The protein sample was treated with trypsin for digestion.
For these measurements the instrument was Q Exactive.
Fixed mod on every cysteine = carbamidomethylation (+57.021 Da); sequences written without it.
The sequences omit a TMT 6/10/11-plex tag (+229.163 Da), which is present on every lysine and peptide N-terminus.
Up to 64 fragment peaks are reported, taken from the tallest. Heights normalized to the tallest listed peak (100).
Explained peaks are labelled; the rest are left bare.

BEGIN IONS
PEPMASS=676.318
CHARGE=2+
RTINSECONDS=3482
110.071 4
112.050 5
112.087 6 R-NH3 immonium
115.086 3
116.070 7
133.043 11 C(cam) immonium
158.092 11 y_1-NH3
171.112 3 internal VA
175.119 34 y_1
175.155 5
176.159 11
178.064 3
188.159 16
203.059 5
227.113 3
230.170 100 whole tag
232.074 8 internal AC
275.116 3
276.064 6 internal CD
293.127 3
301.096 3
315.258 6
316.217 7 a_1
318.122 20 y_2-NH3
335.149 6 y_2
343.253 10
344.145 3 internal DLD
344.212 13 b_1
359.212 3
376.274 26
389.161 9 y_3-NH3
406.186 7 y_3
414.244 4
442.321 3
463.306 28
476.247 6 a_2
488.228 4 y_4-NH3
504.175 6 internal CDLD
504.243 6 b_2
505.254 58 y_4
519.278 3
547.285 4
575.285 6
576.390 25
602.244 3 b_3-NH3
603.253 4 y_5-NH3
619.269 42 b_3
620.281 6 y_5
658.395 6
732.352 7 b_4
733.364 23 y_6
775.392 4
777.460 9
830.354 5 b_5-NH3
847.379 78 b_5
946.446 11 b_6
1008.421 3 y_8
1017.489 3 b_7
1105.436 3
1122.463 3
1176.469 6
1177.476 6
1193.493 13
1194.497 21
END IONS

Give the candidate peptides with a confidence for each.
NCDLDVACR (almost certain)

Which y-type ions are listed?
y1, y2, y3, y4, y5, y6 and y8.

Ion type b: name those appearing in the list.
b1, b2, b3, b4, b5, b6 and b7.

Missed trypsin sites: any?
The peptide contains none.